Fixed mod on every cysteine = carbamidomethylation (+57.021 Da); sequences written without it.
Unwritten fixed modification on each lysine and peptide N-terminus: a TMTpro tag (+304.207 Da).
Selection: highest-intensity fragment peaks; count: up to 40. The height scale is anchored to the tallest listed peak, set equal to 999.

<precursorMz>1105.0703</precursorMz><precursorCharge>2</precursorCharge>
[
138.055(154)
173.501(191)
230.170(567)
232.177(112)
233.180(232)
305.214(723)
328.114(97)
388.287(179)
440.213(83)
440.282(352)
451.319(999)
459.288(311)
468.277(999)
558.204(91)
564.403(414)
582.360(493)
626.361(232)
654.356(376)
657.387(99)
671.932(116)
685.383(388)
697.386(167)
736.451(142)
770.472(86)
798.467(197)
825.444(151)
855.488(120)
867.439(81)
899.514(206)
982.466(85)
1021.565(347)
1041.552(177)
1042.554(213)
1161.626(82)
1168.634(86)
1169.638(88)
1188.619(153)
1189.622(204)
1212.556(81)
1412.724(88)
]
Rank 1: YWPDDTEVYGDIK - 0.99
Formula: C90[13C]14H151N17[15N]4O31
Calculated mass: 2208.1236 Da
Mass error: +1.1 ppm
Intensity explained: 46%
Cleavages seen: 6 of 12
Source protein: protein-tyrosine-phosphatase (Ptprt, A0ABK0M3K7)
Protein positions: 1042-1054
Protein's organism: Rattus norvegicus
Neutral mass: 2208.126 Da
Residues the ladder does not order: P3-V8, G10-D11
Peaks accounted for:
[
138.055(154) "?"
173.501(191) "?"
230.170(567) "?"
232.177(112) "?"
233.180(232) "?"
305.214(723) "cleaved tag"
328.114(97) "internal PDD"
388.287(179) "?"
440.213(83) "?"
440.282(352) "a1"
451.319(999) "y1"
459.288(311) "?"
468.277(999) "b1"
558.204(91) "internal PDDTE"
564.403(414) "y2"
582.360(493) "?"
626.361(232) "a2"
654.356(376) "b2"
657.387(99) "?"
671.932(116) "?"
685.383(388) "?"
697.386(167) "?"
736.451(142) "y4"
770.472(86) "?"
798.467(197) "?"
825.444(151) "?"
855.488(120) "?"
867.439(81) "?"
899.514(206) "y5"
982.466(85) "?"
1021.565(347) "?"
1041.552(177) "?"
1042.554(213) "?"
1161.626(82) "?"
1168.634(86) "?"
1169.638(88) "?"
1188.619(153) "?"
1189.622(204) "?"
1212.556(81) "?"
1412.724(88) "?"
]

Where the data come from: The sample was sourced from Rattus norvegicus. The sample: material: whole brain. Digestion protease: trypsin. MS instrument: Orbitrap Fusion | fragmentation: HCD.